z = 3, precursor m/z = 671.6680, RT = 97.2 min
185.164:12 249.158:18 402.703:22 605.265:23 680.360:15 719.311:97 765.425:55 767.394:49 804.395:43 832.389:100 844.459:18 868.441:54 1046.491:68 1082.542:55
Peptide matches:
1. AFRDDNIVDVTSYEQLK [0.99]
Mods: none
Monoisotopic mass: 2011.9851 Da
Explained intensity: 80%
Bonds covered: 8 of 16
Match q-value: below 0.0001
Protein: proline--tRNA ligase (CHLRE_09g406200v5, A0A2K3DFA0)
Organism: Chlamydomonas reinhardtii
Residues whose order the peaks leave open: A1-D5, Y13-K17
Fragment matches: 832.389 [b7]; 719.311 [b6]; 1046.491 [b9]; 1082.542 [y9]; 868.441 [y7]; 767.394 [y6]; 804.395 [a7]; 605.265 [b5]; 680.360 [y5]

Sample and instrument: Sample origin: Chlamydomonas reinhardtii. Conditions of this sample: material: soluble secretome of mating gametes; extract: SDS-PAGE gel slice, tryptic digest. The digesting enzyme was trypsin. Instrument for these spectra: Orbitrap Fusion.